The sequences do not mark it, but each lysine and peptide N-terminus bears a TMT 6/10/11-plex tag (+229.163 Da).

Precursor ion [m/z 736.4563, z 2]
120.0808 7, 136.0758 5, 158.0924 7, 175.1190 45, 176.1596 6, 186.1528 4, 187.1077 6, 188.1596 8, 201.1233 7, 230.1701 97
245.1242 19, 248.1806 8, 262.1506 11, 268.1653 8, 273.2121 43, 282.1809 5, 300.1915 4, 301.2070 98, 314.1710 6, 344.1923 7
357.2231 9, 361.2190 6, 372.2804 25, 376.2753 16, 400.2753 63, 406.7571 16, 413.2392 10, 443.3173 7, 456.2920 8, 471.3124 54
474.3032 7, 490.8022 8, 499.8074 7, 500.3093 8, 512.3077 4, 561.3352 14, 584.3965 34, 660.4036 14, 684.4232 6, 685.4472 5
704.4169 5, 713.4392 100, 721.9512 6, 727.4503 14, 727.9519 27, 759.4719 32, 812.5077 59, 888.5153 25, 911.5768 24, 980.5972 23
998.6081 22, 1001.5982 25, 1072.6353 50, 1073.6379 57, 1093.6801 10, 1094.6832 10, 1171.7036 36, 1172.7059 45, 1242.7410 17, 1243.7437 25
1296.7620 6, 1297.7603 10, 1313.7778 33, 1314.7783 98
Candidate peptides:
  AVALEVVSLVSR	near certain
PTMs: only the fixed ones
Calculated monoisotopic mass: 1470.8973 Da
Precursor error: +0.5 ppm
Bonds covered: 11 of 11
Neutral mass: 1470.898 Da
Order not shown by the fragments: none
Identified fragments:
mz,ion
175.1190,y1
262.1506,y2
361.2190,y3
474.3032,y4
561.3352,y5
660.4036,y6
759.4719,y7
888.5153,y8
1001.5982,y9
1072.6353,y10
1171.7036,y11
301.2070,b1
400.2753,b2
471.3124,b3
584.3965,b4
713.4392,b5
812.5077,b6
911.5768,b7
998.6081,b8
158.0924,y1-NH3
245.1242,y2-NH3
344.1923,y3-NH3
456.2920,y4-H2O
980.5972,b8-H2O
1093.6801,b9-H2O
273.2121,a1
372.2804,a2
443.3173,a3
685.4472,a5
727.4503,prec-H2O++
187.1077,int. VS
201.1233,int. SL
282.1809,int. VSL-H2O
300.1915,int. VSL
314.1710,int. ALE
413.2392,int. VALE
230.1701,intact tag
1073.6379,y10 isotope
1094.6832,b9-H2O isotope
1172.7059,y11 isotope

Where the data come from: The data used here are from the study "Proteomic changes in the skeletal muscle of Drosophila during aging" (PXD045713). Sample species: Drosophila melanogaster. Conditions of this sample: run type: fraction series; strain: w1118; material: thorax (skeletal muscle), male; mixed conditions: age 1 week and 8 weeks; fraction: 12. The digest was prepared with trypsin. Instrument and fragmentation method: Orbitrap Fusion, HCD.